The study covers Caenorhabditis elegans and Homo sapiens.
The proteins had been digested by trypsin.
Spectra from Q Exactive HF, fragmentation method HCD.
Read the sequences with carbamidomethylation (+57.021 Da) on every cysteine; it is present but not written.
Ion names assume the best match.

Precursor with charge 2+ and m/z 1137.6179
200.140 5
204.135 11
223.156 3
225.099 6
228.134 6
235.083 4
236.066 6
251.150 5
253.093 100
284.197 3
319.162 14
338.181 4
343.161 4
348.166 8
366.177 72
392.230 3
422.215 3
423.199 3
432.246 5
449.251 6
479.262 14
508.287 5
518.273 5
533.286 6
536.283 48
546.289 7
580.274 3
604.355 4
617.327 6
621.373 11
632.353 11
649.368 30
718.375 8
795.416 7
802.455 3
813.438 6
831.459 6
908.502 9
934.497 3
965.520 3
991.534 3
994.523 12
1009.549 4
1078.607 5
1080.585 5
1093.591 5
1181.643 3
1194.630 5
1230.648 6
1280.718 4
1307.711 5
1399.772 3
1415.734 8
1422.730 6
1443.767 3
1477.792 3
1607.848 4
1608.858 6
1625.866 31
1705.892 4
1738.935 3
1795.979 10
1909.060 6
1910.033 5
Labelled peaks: 200.140 is internal-NI-CO, 204.135 is y2, 223.156 is internal-HI-CO, 225.099 is a2, 228.134 is internal-NI, 235.083 is b2-H2O, 251.150 is internal-HI, 253.093 is b2, 284.197 is internal-ILG, 319.162 is y3, 338.181 is a3, 343.161 is internal-NID, 348.166 is b3-H2O, 366.177 is b3, 422.215 is internal-GQHV, 432.246 is y4, 479.262 is b4, 508.287 is a5, 518.273 is b5-H2O, 533.286 is internal-PIGQH, 536.283 is b5, 546.289 is y5, 617.327 is y6, 621.373 is a6, 632.353 is b12-NH3++, 649.368 is b6, 718.375 is y7, 813.438 is y15++, 831.459 is y8, 994.523 is y9, 1093.591 is y10, 1181.643 is b11, 1230.648 is y11, 1280.718 is b12, 1415.734 is y13, 1443.767 is b13, 1607.848 is y15-H2O, 1608.858 is y15-H2O isotope, 1625.866 is y15, 1795.979 is y17, 1909.060 is y18
Suggested sequence: DHILGLPIGQHVYLTANIDGK - high
Elemental formula: C103H164N28O30 | Calculated mass: 2273.2168 Da | Precursor error: +1.9 ppm | Intensity explained: 83% | Backbone bonds with an ion: 16 of 20 | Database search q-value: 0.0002 | Protein match: NADH-cytochrome b5 reductase (hpo-19, O16521)